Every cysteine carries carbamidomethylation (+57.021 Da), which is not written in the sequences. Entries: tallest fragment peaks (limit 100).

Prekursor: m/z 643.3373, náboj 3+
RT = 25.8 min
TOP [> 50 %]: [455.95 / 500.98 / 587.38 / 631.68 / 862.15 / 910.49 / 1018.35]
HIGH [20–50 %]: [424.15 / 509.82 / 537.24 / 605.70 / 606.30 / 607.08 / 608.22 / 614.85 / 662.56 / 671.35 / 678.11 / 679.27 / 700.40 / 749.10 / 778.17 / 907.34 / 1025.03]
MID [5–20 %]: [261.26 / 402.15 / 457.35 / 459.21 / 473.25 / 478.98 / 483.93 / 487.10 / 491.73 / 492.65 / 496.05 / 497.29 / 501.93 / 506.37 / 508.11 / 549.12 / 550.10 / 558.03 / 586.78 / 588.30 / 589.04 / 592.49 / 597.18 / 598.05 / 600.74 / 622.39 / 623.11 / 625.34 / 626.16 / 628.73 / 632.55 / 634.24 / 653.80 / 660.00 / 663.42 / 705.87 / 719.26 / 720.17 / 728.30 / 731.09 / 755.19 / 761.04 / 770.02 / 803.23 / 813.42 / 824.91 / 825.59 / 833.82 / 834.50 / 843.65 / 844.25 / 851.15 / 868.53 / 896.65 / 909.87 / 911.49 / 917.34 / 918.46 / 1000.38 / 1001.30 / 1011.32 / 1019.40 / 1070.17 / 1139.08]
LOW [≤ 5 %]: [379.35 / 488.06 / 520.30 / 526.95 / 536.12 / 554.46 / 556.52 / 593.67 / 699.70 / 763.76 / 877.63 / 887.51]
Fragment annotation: 402.15: y3+, 455.95: y8++, 459.21: b7++, 473.25: y4+, 506.37: y9++, 509.82: b8++, 587.38: y5+, 588.30: y5+ 13C, 614.85: b10++, 662.56: b11-H2O++, 671.35: b11++, 700.40: y6+, 705.87: y12++, 728.30: b12++, 770.02: y13++, 803.23: b6+, 813.42: y7+, 833.82: y14++, 868.53: b15-H2O++, 877.63: b15++, 910.49: y8+, 911.49: y8+ 13C, 917.34: b7+, 918.46: b7+ 13C, 1018.35: b8+, 1019.40: b8+ 13C
Assignment: FNQQRENTPLLNANIR
Match confidence: 90%
PTMs: none
Theoretical neutral mass: 1927.0024 Da
Mass error: -6.4 ppm
Backbone bonds with an ion: 12 of 15
Source protein: Oligopeptide transport system substrate-binding protein (C8U37_10833, A0A2T5IKW5)
Position in protein: 306-321

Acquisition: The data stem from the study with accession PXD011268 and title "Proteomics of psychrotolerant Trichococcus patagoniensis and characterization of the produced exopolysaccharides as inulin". The sample under study is from Trichococcus patagoniensis. Conditions of this sample: strain: DSM 18806T; material: cells; treatment: growth at 30 °C; extract: French press lysate, in-gel tryptic digest; fraction: gel slice a. Protein cleavage by trypsin. The mass spectrometer used was LTQ Orbitrap, with CID as the fragmentation method. Fragment masses are of low resolution, good to about 0.5 m/z.